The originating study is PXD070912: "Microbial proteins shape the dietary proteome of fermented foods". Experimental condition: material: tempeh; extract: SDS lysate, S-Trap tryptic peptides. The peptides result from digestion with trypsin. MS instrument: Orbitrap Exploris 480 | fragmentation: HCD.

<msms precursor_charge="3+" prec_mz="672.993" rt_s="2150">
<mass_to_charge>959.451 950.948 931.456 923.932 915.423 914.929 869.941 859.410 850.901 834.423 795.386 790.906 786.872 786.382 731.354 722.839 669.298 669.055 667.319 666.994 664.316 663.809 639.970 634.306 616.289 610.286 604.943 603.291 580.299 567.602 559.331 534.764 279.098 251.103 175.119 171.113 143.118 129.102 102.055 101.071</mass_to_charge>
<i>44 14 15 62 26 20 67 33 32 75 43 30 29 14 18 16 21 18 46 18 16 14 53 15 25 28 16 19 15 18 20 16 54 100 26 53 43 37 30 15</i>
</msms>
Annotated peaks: 790.906 y16(2+); 834.423 y17(2+) +S; 869.941 y18(2+) +A; 580.299 y18(3+); 279.098 b2 +DY; 129.102 y1-H2O; 251.103 a2; 666.994 precursor-H2O(3+); 667.319 precursor-NH3(3+); 101.071 Imm-Q
First choice: DYASGGAQKTKDYASGAAQK
Confidence: weak, 60%